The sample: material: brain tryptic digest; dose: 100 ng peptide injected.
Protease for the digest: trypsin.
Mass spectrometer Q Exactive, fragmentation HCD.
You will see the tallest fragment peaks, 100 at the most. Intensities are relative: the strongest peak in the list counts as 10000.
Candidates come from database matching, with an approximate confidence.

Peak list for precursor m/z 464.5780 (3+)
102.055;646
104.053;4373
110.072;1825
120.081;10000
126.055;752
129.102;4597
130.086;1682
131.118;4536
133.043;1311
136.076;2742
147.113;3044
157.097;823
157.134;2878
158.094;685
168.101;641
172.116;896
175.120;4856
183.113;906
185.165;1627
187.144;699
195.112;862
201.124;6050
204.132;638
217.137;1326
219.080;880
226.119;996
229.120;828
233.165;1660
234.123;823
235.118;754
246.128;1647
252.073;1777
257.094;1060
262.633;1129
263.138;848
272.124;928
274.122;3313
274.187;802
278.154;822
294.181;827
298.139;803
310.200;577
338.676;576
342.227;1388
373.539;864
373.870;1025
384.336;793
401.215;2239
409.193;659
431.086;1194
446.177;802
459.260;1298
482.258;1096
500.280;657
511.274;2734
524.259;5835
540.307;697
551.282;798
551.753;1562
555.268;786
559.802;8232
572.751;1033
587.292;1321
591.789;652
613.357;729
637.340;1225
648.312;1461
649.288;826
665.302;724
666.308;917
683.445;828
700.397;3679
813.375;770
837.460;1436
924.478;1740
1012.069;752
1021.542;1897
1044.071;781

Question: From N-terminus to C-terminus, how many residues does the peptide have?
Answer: Number of residues: 12.

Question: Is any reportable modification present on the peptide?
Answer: Modified: yes (carbamidomethylation on C2).

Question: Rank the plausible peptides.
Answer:
  IC[Carbamidomethyl]PPSSLLPHDR: 0.99

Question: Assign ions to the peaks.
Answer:
| m/z | ion |
|---|---|
| 559.80 | y(10)²⁺ |
| 524.26 | y(4) |
| 175.12 | y(1) |
| 274.12 | b(2) |
| 511.27 | y(9)²⁺ |
| 1021.54 | y(9) |
| 110.07 | imm H |
| 924.48 | y(8) |
| 246.13 | a(2) |
| 837.46 | y(7) |
| 133.04 | imm C(cam) |
| 637.34 | y(5) |
| 262.63 | y(4)²⁺ |
| 482.26 | int PPSSL |
| 373.87 | y(10)³⁺ iso1 |
| 272.12 | int PSS |
| 373.54 | y(10)³⁺ |
| 551.28 | y(10)-NH3²⁺ |
| 555.27 | b(5) |
| 158.09 | y(1)-NH3 |
| 409.19 | y(3)-H2O |